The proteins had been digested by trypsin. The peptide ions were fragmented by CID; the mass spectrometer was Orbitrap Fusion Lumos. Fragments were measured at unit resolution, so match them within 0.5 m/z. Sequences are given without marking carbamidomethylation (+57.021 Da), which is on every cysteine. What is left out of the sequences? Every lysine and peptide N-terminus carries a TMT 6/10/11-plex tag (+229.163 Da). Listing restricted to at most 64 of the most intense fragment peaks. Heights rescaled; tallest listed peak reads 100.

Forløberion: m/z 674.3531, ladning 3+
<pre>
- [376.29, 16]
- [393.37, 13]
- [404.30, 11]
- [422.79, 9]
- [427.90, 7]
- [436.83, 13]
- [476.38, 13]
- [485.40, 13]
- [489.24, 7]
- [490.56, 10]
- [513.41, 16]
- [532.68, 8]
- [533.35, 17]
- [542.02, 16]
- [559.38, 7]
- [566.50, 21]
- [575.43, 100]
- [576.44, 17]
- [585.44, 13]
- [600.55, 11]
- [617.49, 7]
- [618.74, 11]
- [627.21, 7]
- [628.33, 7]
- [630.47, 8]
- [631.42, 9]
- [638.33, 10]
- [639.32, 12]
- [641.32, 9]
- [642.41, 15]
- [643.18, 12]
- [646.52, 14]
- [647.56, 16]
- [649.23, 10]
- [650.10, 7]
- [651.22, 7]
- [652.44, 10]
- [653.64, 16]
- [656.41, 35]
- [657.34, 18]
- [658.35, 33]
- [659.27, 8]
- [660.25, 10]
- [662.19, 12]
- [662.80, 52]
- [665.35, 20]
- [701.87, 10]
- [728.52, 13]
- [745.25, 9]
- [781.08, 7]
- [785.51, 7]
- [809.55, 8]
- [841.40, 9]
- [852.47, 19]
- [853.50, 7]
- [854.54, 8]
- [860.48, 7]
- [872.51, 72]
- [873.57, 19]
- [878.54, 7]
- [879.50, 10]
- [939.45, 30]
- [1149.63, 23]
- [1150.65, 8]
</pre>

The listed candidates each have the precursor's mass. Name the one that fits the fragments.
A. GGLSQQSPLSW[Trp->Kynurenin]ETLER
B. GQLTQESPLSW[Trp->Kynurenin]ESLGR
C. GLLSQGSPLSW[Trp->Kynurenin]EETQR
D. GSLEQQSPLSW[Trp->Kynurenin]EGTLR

Result: C, GLLSQGSPLSW[Trp->Kynurenin]EETQR.

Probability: 90%
Peak identities: 404.30 y3, 476.38 b8-H2O++, 485.40 a3 or b8++, 513.41 b3, 533.35 y4, 542.02 b9++, 566.50 y9-H2O++, 575.43 y9++, 585.44 b10++, 600.55 b4, 618.74 y10++, 647.56 y11++, 728.52 b5, 745.25 b12++, 785.51 b6, 809.55 b13++, 852.47 y6, 853.50 y6 iso1, 854.54 b7-H2O, 872.51 b7, 873.57 b7 iso1, 939.45 y7, 1149.63 y9, 1150.65 y9 iso1